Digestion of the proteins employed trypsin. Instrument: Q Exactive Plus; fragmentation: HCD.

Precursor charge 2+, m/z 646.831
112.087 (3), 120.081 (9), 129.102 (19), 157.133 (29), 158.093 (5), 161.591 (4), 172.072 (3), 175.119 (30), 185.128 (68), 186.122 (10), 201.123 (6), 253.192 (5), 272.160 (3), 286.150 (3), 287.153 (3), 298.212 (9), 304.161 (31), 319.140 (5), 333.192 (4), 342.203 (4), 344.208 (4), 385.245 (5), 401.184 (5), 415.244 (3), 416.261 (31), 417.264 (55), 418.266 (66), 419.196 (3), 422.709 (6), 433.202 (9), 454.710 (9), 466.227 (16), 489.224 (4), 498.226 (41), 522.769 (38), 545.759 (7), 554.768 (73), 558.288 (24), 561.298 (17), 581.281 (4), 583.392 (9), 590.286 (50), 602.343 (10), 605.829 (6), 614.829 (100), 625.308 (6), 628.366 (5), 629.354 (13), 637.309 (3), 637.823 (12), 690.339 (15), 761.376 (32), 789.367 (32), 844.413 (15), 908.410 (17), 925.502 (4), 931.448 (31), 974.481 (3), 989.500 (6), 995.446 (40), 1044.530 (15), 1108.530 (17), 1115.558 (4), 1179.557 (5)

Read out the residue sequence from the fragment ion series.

The precursor at m/z 646.831 with charge 2+ has a neutral mass of 1291.647 Da.

y ladder as read from the C-terminus, with water plus a proton (19.018) as the base:
y1 175.119: +156.101 = R
y2 304.161: +129.042 = E
y3 433.202: +129.041 = E
y4 561.298: +128.096 = K
y5 690.339: +129.041 = E
y6 761.376: +71.037 = A
y7 908.410: +147.034 = M(+15.99)
y8 995.446: +87.036 = S
y9 1108.530: +113.084 = L/I
y10 1179.557: +71.027 = A
What is left from the last y ion to MH+: 113.10 = L/I

b ions, from the N-terminus, starting at a proton (1.007):
b2 185.128: +184.121 = a mass that would fit A + L/I
b3 298.212: +113.084 = L/I
b4 385.245: +87.033 = S
b(n) 989.500: +604.255 = an unresolved gap
From the last b ion up to MH+ less water: 285.14 = a mass that would fit E + R, or V + W

The matching peptide is IALSM(+15.99)AEKEER; 1291.644 Da is its calculated mass. The masses do not tell L from I, so that choice is not read from the ladders.

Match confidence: 99%
Assigned peaks: 112.09 is R-NH3 immonium, 157.13 is a2, 158.09 is y1-NH3, 175.12 is y1, 185.13 is b2, 201.12 is internal LS, 272.16 is internal ALS, 286.15 is y2-H2O, 298.21 is b3, 304.16 is y2, 385.25 is b4, 419.20 is internal ALSM(+15.99), 422.71 is y7-CH4SO^2, 433.20 is y3, 454.71 is y7^2, 466.23 is y8-CH4SO^2, 489.22 is y8-H2O^2, 498.23 is y8^2, 522.77 is y9-CH4SO^2, 545.76 is y9-H2O^2, 554.77 is y9^2, 558.29 is y10-CH4SO^2, 561.30 is y4, 581.28 is y10-H2O^2, 590.29 is y10^2, 614.83 is prec-CH4SO^2, 637.82 is prec-H2O^2, 690.34 is y5, 761.38 is y6, 844.41 is y7-CH4SO, 908.41 is y7, 925.50 is b9-CH4SO, 931.45 is y8-CH4SO, 989.50 is b9, 995.45 is y8, 1044.53 is y9-CH4SO, 1108.53 is y9, 1179.56 is y10